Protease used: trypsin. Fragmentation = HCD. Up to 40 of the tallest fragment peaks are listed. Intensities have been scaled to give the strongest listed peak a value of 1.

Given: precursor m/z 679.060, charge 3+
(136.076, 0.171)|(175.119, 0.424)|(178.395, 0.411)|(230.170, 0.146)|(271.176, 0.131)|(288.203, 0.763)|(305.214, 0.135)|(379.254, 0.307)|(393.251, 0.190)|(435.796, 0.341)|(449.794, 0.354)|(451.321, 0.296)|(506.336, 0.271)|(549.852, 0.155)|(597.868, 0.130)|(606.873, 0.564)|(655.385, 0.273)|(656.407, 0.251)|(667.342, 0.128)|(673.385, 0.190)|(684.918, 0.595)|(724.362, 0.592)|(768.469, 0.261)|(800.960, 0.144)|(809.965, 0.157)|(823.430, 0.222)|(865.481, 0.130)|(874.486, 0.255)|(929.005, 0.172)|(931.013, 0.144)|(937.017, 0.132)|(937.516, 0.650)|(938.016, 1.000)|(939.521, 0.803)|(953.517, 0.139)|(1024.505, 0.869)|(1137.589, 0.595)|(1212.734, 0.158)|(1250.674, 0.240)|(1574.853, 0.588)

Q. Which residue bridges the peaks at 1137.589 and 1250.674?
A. The spacing of 113.085 matches leucine or isoleucine (L/I), whose residue mass is 113.084.

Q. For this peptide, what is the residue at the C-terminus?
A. R, arginine.

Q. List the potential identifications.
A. (tmtpro)-RPNLIISNVGYSELR
Probability: 0.99
Next best: n/a

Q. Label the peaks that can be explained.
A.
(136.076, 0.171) [immonium Y]|(175.119, 0.424) [y1]|(178.395, 0.411) [unassigned]|(230.170, 0.146) [unassigned]|(271.176, 0.131) [y2-NH3]|(288.203, 0.763) [y2]|(305.214, 0.135) [whole tag]|(379.254, 0.307) [unassigned]|(393.251, 0.190) [b4(2+)]|(435.796, 0.341) [unassigned]|(449.794, 0.354) [b5(2+)]|(451.321, 0.296) [unassigned]|(506.336, 0.271) [b6(2+)]|(549.852, 0.155) [b7(2+)]|(597.868, 0.130) [b8-H2O(2+)]|(606.873, 0.564) [b8(2+)]|(655.385, 0.273) [b3-NH3]|(656.407, 0.251) [b9(2+)]|(667.342, 0.128) [y5]|(673.385, 0.190) [parent-NH3(3+)]|(684.918, 0.595) [b10(2+)]|(724.362, 0.592) [y6]|(768.469, 0.261) [b4-NH3]|(800.960, 0.144) [b12-H2O(2+)]|(809.965, 0.157) [b12(2+)]|(823.430, 0.222) [y7]|(865.481, 0.130) [b13-H2O(2+)]|(874.486, 0.255) [b13(2+)]|(929.005, 0.172) [unassigned]|(931.013, 0.144) [unassigned]|(937.017, 0.132) [unassigned]|(937.516, 0.650) [unassigned]|(938.016, 1.000) [unassigned]|(939.521, 0.803) [unassigned]|(953.517, 0.139) [unassigned]|(1024.505, 0.869) [y9]|(1137.589, 0.595) [y10]|(1212.734, 0.158) [b8]|(1250.674, 0.240) [y11]|(1574.853, 0.588) [y14]

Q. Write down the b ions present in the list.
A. b4, b5, b6, b7, b8, b9, b10, b12 and b13.

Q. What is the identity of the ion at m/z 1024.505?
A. For m/z 1024.505, the assignment is y9: the last 9 residues (SNVGYSELR), charge 1+.